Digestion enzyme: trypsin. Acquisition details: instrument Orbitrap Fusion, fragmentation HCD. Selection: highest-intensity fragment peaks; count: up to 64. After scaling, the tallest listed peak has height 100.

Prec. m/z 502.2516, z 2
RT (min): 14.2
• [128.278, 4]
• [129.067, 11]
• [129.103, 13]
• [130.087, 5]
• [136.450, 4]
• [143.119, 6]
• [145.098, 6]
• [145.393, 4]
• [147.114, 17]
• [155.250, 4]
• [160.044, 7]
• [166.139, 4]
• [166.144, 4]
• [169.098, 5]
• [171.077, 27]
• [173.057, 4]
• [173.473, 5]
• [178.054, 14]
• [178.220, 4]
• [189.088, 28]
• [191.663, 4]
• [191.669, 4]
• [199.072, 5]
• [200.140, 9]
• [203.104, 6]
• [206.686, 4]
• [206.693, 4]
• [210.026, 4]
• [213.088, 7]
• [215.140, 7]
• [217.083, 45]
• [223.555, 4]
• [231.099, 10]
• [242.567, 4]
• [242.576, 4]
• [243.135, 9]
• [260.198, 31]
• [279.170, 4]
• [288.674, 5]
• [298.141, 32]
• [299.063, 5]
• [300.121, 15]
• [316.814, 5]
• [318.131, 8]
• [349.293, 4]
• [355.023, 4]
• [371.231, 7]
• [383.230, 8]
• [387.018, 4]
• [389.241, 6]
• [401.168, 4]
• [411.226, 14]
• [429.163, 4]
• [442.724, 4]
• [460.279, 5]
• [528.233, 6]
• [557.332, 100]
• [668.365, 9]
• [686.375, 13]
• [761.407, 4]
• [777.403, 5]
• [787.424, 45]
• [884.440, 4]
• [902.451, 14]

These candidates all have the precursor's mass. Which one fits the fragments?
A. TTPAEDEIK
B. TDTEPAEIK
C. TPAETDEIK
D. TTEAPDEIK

B fits best. Matches among the b and y ions: 5 for A, 11 for B, 4 for C and 5 for D.

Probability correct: 99%
Peak assignments:
129.103 y1-H2O
130.087 y1-NH3
147.114 y1
169.098 PA internal
189.088 a2
199.072 b2-H2O
203.104 TE-CO internal
213.088 TE-H2O internal
215.140 EI-CO internal
217.083 b2
231.099 TE internal
243.135 EI internal
260.198 y2
279.170 y5^2
298.141 EPA internal
300.121 b3-H2O
318.131 b3
371.231 y3-H2O
389.241 y3
411.226 PAEI internal
429.163 b4-H2O
442.724 y8-H2O^2
460.279 y4
557.332 y5
668.365 y6-H2O
686.375 y6
787.424 y7
884.440 y8-H2O
902.451 y8